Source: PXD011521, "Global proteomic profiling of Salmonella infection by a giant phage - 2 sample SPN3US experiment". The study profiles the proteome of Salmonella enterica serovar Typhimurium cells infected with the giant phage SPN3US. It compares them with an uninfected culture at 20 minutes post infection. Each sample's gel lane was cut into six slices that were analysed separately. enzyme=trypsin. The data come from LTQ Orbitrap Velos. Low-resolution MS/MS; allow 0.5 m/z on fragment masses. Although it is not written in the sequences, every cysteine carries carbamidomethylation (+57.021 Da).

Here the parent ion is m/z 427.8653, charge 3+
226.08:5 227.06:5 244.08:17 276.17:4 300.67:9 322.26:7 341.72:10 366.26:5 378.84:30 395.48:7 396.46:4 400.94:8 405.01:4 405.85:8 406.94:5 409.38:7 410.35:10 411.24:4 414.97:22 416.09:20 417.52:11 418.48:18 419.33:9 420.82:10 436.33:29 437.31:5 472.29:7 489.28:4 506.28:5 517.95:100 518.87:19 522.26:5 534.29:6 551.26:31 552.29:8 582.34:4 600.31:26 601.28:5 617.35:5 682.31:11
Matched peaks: y2 +FR 322.26, y3 +N 436.33, y4 +D 551.26, y4²⁺ 276.17, y5 +M 682.31, y5²⁺ 341.72, y6²⁺ +Q 405.85, b4 472.29, b5 +Q 600.31, b5²⁺ 300.67, b6²⁺ +M 366.26, b5-H2O 582.34, y3+i 437.31, y4+i 552.29, b5+i 601.28
Proposed sequence: LTQEQMDNFR
Posterior probability: 0.99
Elemental formula: C53H84N16O19S | Mass error: -6.1 ppm | Backbone bonds with an ion: 5 of 9 | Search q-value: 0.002 | Measured neutral mass: 1280.574 Da